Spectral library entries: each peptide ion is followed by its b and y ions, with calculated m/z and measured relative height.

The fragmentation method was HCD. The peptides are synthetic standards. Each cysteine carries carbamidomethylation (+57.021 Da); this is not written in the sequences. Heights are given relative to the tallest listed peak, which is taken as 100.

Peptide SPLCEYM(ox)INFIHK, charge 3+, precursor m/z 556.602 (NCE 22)
147.11, 20 y(1)
185.09, 37 b(2)
272.67, 3 y(4) 2+
284.17, 17 y(2)
298.18, 21 b(3)
329.69, 8 y(5) 2+
386.23, 11 y(6) 2+
397.26, 11 y(3)
458.21, 10 b(4)
459.75, 8 y(7) 2+
541.28, 18 y(8) 2+
544.32, 25 y(4)
587.25, 15 b(5)
605.80, 20 y(9) 2+
658.37, 49 y(5)
685.82, 99 y(10) 2+
742.36, 100 y(11) 2+
750.31, 30 b(6)
761.35, 23 b(12) 2+
771.45, 30 y(6)
790.88, 10 y(12) 2+
897.35, 25 b(7)
918.49, 4 y(7)
1010.43, 6 b(8)
1081.55, 1 y(8)
1124.48, 4 b(9)
1210.59, 1 y(9)
1271.54, 3 b(10)

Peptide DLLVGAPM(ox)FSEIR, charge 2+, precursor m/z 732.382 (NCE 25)
175.12, 3 y(1)
229.12, 47 b(2)
288.20, 3 y(2)
342.20, 100 b(3)
417.25, 1 y(3)
441.27, 24 b(4)
448.22, 21 y(7) 2+
483.74, 4 y(8) 2+
498.29, 9 b(5)
504.28, 3 y(4)
512.25, 3 y(9) 2+
561.78, 29 y(10) 2+
569.33, 20 b(6)
618.33, 17 y(11) 2+
651.35, 2 y(5)
895.43, 73 y(7)
960.49, 4 b(9)
966.47, 13 y(8)
1023.49, 94 y(9)
1122.56, 26 y(10)
1235.65, 2 y(11)

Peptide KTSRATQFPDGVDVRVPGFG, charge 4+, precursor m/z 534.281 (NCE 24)
223.11, 13 y(2)
366.21, 1 y(7) 2+
377.18, 11 y(4)
397.20, 2 b(11) 3+
423.73, 3 y(8) 2+
460.75, 10 b(8) 2+
476.25, 2 y(5)
553.63, 6 b(15) 3+
566.79, 6 b(10) 2+
586.65, 17 b(16) 3+
595.30, 35 b(11) 2+
619.00, 3 b(17) 3+
632.35, 18 y(6)
638.01, 100 b(18) 3+
644.84, 7 b(12) 2+
681.35, 5 y(13) 2+
687.03, 28 b(19) 3+
702.35, 13 b(13) 2+
731.42, 3 y(7)
846.45, 11 y(8)
920.49, 3 b(8)
956.51, 3 b(18) 2+

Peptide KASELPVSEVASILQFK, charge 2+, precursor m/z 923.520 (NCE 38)
147.11, 47 y(1)
200.14, 42 b(2)
287.17, 20 b(3)
294.18, 100 y(2)
416.21, 45 b(4)
422.24, 41 y(3)
471.25, 6 b(9) 2+
520.78, 20 b(10) 2+
529.30, 75 b(5)
535.32, 100 y(4)
556.30, 6 b(11) 2+
648.41, 33 y(5)
725.42, 17 b(7)
735.44, 52 y(6)
806.48, 44 y(7)
812.45, 6 b(8)
905.55, 19 y(8)
941.49, 50 b(9)
1040.56, 20 b(10)
1111.60, 16 b(11)
1121.62, 36 y(10)
1198.63, 20 b(12)
1317.74, 81 y(12)
1430.83, 6 y(13)

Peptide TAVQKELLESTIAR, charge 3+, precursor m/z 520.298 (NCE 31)
173.09, 64 b(2)
175.12, 13 y(1)
246.16, 21 y(2)
272.16, 10 b(3)
329.18, 2 b(6) 2+
359.24, 26 y(3)
385.72, 6 b(7) 2+
400.22, 6 b(4)
460.29, 28 y(4)
506.79, 1 b(9) 2+
528.31, 2 b(5)
547.32, 100 y(5)
550.30, 2 b(10) 2+
580.34, 30 y(10) 2+
644.37, 12 y(11) 2+
657.36, 22 b(6)
676.36, 98 y(6)
693.90, 36 y(12) 2+
770.44, 38 b(7)
789.45, 36 y(7)
883.52, 8 b(8)
902.53, 24 y(8)
1031.57, 25 y(9)
1159.67, 12 y(10)

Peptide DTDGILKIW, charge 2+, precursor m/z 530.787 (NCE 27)
205.10, 59 y(1)
217.08, 67 b(2)
318.18, 36 y(2)
332.11, 13 b(3)
336.73, 3 y(5) 2+
365.24, 1 y(6) 2+
389.13, 44 b(4)
422.75, 3 y(7) 2+
446.28, 38 y(3)
473.27, 4 y(8) 2+
502.21, 30 b(5)
559.36, 100 y(4)
615.30, 18 b(6)
672.44, 14 y(5)
729.47, 48 y(6)
743.39, 10 b(7)
844.49, 93 y(7)
856.48, 58 b(8)

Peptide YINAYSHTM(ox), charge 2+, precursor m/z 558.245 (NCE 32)
166.05, 8 y(1)
267.10, 10 y(2)
277.15, 27 b(2)
391.20, 15 b(3)
404.16, 24 y(3)
462.23, 3 b(4)
476.71, 1 y(8) 2+
491.19, 31 y(4)
654.26, 28 y(5)
725.29, 27 y(6)
839.34, 100 y(7)
952.42, 9 y(8)

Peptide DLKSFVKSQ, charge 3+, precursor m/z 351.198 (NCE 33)
147.08, 31 y(1)
229.12, 8 b(2)
234.11, 44 y(2)
357.21, 7 b(3)
362.20, 100 y(3)
412.24, 8 y(7) 2+
444.25, 26 b(4)
461.27, 35 y(4)
591.31, 10 b(5)
608.34, 6 y(5)
690.38, 2 b(6)
695.37, 12 y(6)